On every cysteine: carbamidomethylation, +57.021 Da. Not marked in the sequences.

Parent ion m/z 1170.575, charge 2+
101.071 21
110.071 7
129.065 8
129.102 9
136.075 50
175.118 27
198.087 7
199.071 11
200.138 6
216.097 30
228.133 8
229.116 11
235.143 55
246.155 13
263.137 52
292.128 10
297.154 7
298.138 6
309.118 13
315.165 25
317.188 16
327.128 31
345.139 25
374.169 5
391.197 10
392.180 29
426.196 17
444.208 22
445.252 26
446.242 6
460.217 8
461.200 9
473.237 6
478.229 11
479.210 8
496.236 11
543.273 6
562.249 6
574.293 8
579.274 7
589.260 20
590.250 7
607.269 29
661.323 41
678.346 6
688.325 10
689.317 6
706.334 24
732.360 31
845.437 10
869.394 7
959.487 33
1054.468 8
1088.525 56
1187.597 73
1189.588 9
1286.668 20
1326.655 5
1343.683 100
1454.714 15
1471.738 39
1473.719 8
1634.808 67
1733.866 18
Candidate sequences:
#1 YVESQVYQGVVENLASEQAAR 0.99
Molecular formula: C101H158N28O36; Bonds covered: 19 of 20; Observed mass: 2339.135 Da; Order taken from the database: Y1-V2
Assignments: 101.07 immonium Q | 136.08 immonium Y | 175.12 y1 | 198.09 int SQ-H2O | 200.14 int QV-CO | 216.10 int SQ | 228.13 int QV | 229.12 int VE | 235.14 a2 | 246.16 y2 | 263.14 b2 | 292.13 int YQ | 297.15 int SQV-H2O | 315.17 int SQV | 317.19 y3 | 327.13 int ESQ-H2O | 345.14 int ESQ | 374.17 b3-H2O | 391.20 int QVY | 392.18 b3 | 444.21 int VESQ | 445.25 y4 | 461.20 b4-H2O | 478.23 int SQVY | 479.21 b4 | 574.29 y5 | 579.27 a5 | 589.26 b5-H2O | 590.25 b5-NH3 | 607.27 b5 | 661.32 y6 | 678.35 a6 | 688.33 b6-H2O | 689.32 b6-NH3 | 706.33 b6 | 732.36 y7 | 845.44 y8 | 869.39 b7 | 959.49 y9 | 1054.47 b9 | 1088.53 y10 | 1187.60 y11 | 1286.67 y12 | 1326.66 y13-NH3 | 1343.68 y13 | 1454.71 y14-NH3 | 1471.74 y14 | 1634.81 y15 | 1733.87 y16

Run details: The peptides come from proteins digested with trypsin. Data were collected with HCD fragmentation on Q Exactive HF.